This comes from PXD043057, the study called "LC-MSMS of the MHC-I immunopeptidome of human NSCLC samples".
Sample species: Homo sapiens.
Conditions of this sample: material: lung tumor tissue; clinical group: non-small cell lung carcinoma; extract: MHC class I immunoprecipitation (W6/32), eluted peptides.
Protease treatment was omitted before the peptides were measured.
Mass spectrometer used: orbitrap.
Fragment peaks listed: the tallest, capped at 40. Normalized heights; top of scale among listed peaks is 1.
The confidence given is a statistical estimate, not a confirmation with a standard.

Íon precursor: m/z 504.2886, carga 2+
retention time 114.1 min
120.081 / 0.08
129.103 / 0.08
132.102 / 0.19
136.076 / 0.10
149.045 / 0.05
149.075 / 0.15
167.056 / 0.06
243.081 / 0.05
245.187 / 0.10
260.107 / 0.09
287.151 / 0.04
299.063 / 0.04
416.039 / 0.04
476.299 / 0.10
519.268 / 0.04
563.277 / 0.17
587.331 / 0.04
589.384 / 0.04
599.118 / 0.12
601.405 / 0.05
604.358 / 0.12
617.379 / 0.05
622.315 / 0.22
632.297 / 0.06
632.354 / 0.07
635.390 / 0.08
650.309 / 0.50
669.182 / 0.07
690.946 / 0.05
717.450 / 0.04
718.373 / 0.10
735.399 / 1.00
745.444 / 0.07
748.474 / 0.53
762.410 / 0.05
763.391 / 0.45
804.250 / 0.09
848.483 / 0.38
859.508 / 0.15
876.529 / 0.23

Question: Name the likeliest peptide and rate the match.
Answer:
  MQFRSILI, probability 0.99

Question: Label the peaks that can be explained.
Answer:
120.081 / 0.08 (immonium F)
129.103 / 0.08 (?)
132.102 / 0.19 (y1)
136.076 / 0.10 (?)
149.045 / 0.05 (?)
149.075 / 0.15 (?)
167.056 / 0.06 (?)
243.081 / 0.05 (b2-NH3)
245.187 / 0.10 (y2)
260.107 / 0.09 (b2)
287.151 / 0.04 (?)
299.063 / 0.04 (?)
416.039 / 0.04 (?)
476.299 / 0.10 (?)
519.268 / 0.04 (int QFRS)
563.277 / 0.17 (b4)
587.331 / 0.04 (?)
589.384 / 0.04 (?)
599.118 / 0.12 (?)
601.405 / 0.05 (y5)
604.358 / 0.12 (?)
617.379 / 0.05 (?)
622.315 / 0.22 (a5)
632.297 / 0.06 (b5-H2O)
632.354 / 0.07 (?)
635.390 / 0.08 (?)
650.309 / 0.50 (b5)
669.182 / 0.07 (?)
690.946 / 0.05 (?)
717.450 / 0.04 (?)
718.373 / 0.10 (?)
735.399 / 1.00 (a6)
745.444 / 0.07 (?)
748.474 / 0.53 (y6)
762.410 / 0.05 (?)
763.391 / 0.45 (b6)
804.250 / 0.09 (?)
848.483 / 0.38 (?)
859.508 / 0.15 (y7-NH3)
876.529 / 0.23 (y7)